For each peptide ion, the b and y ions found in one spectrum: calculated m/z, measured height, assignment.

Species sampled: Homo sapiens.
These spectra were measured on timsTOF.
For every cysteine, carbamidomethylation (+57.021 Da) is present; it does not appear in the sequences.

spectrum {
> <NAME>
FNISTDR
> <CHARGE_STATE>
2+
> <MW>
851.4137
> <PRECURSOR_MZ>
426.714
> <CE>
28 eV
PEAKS
478.2256 100 [y4]
705.3526 79 [y6]
591.3097 75 [y5]
391.1936 51 [y3]
262.1186 32 [b2]
290.1459 30 [y2]
375.2027 21 [b3]
}

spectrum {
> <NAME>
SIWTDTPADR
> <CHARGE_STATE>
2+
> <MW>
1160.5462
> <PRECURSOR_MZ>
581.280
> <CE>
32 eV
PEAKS
387.2027 100 [b3]
458.2358 80 [y4]
559.2834 80 [y5]
961.4374 52 [y8]
674.3104 41 [y6]
775.3581 8 [y7]
}

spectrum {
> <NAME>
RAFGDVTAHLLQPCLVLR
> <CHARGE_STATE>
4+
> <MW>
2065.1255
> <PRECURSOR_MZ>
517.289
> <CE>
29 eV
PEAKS
478.2408 100 [b9²⁺]
387.2714 72 [y3]
955.4744 69 [b9]
288.2030 68 [y2]
534.7829 65 [b10²⁺]
757.4389 57 [y6]
547.2623 50 [b5]
660.3845 50 [y11²⁺]
747.3784 46 [b7]
818.4155 38 [b8]
660.3862 33 [y5]
500.3555 30 [y4]
}

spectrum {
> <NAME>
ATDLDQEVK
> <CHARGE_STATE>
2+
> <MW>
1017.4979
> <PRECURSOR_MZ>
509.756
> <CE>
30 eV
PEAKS
618.3093 100 [y5]
246.1812 75 [y2]
731.3934 71 [y6]
846.4203 56 [y7]
872.3996 50 [b8]
516.2300 36 [b5]
947.4680 25 [y8]
}

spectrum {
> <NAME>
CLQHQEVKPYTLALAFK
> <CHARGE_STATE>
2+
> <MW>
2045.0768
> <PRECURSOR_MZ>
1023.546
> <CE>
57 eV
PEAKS
294.1812 100 [y2]
1023.5040 97 [b8]
365.2183 83 [y3]
539.2395 73 [b4]
667.2980 70 [b5]
796.3406 52 [b6]
895.4091 41 [b7]
1023.5873 29 [y9]
478.3024 20 [y4]
}

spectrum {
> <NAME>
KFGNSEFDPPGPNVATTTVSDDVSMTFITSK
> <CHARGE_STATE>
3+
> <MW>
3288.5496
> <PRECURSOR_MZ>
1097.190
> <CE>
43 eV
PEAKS
743.8517 100 [b14²⁺]
694.3175 85 [b13²⁺]
779.3702 85 [b15²⁺]
925.4050 79 [b8]
1183.0833 78 [y23²⁺]
447.2350 71 [b4]
980.4760 70 [b19²⁺]
827.4332 65 [y7]
696.3926 64 [y6]
930.9418 59 [b18²⁺]
595.3450 53 [y5]
335.1925 51 [y3]
914.4652 50 [y8]
1013.5336 46 [y9]
1128.5605 46 [y10]
1243.5875 46 [y11]
448.2766 45 [y4]
1023.9920 45 [b20²⁺]
1139.0189 45 [b22²⁺]
866.9191 44 [y16²⁺]
1176.5320 44 [b11]
902.4377 32 [y17²⁺]
880.4179 29 [b17²⁺]
1330.6195 18 [y12]
588.7697 16 [b11²⁺]
810.3781 13 [b7]
1057.5198 10 [y20²⁺]
1429.6879 8 [y13]
}

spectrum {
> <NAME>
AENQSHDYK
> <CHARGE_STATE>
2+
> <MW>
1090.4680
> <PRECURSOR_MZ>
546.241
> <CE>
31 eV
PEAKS
649.2940 100 [y5]
1020.4381 68 [y8]
782.3064 59 [b7]
891.3955 57 [y7]
443.1885 55 [b4]
777.3526 53 [y6]
562.2620 41 [y4]
310.1761 8 [y2]
}

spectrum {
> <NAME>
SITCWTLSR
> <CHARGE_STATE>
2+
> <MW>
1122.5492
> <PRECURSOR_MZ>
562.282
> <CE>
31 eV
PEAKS
662.3621 100 [y5]
923.4404 80 [y7]
822.3927 72 [y6]
302.1711 33 [b3]
476.2827 31 [y4]
648.2810 23 [b5]
462.2017 19 [b4]
262.1510 18 [y2]
375.2350 16 [y3]
1036.5244 7 [y8]
}

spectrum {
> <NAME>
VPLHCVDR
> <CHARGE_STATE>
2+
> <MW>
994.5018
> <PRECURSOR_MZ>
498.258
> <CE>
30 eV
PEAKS
549.2449 100 [y4]
686.3039 92 [y5]
799.3879 80 [y6]
389.2143 77 [y3]
290.1459 42 [y2]
896.4407 12 [y7]
821.3975 4 [b7]
}

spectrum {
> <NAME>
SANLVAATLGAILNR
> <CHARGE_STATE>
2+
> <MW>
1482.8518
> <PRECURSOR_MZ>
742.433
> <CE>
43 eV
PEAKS
643.3886 100 [y6]
999.5945 63 [y10]
857.5203 53 [y8]
1098.6630 40 [y11]
402.2459 35 [y3]
273.1194 34 [b3]
928.5574 33 [y9]
756.4727 31 [y7]
515.3300 30 [y4]
556.3090 27 [b6]
586.3671 21 [y5]
289.1619 19 [y2]
485.2718 18 [b5]
1325.7899 17 [y13]
1309.7474 15 [b14]
728.3937 12 [b8]
627.3461 11 [b7]
898.4993 11 [b10]
969.5364 11 [b11]
1211.7471 9 [y12]
1082.6205 5 [b12]
386.2034 2 [b4]
}

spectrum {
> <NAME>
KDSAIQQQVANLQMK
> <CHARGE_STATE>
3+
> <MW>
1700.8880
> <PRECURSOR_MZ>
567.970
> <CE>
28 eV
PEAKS
704.3760 100 [y6]
643.3409 70 [b6]
322.1741 69 [b6²⁺]
519.2960 66 [y4]
402.1983 59 [b4]
515.2824 47 [b5]
386.2034 42 [b7²⁺]
998.5266 41 [b9]
771.3995 36 [b7]
899.4581 36 [b8]
450.2327 32 [b8²⁺]
648.8489 31 [b12²⁺]
931.5030 26 [y8]
633.3389 23 [y5]
803.4444 23 [y7]
535.2855 18 [b10²⁺]
1059.5615 14 [y9]
}

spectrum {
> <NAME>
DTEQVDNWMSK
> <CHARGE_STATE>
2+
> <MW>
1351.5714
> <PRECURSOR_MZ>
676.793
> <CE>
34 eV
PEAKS
780.3345 100 [y6]
365.1853 83 [y3]
879.4029 80 [y7]
665.3076 69 [y5]
234.1448 66 [y2]
1007.4615 61 [y8]
346.1245 58 [b3]
573.2515 51 [b5]
988.4007 48 [b8]
551.2646 43 [y4]
474.1831 37 [b4]
1136.5040 32 [y9]
688.2784 24 [b6]
}

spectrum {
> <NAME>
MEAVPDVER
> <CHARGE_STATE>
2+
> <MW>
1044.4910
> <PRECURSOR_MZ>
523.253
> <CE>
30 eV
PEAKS
615.3097 100 [y5]
785.4152 54 [y7]
332.1275 54 [b3]
403.2299 30 [y3]
714.3781 27 [y6]
914.4578 22 [y8]
518.2569 17 [y4]
742.3440 16 [b7]
431.1959 14 [b4]
261.0904 13 [b2]
}

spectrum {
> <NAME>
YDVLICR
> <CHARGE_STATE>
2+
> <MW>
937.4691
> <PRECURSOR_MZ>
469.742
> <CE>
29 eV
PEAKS
561.3177 100 [y4]
775.4131 53 [y6]
378.1660 49 [b3]
279.0975 45 [b2]
448.2337 34 [y3]
660.3862 17 [y5]
}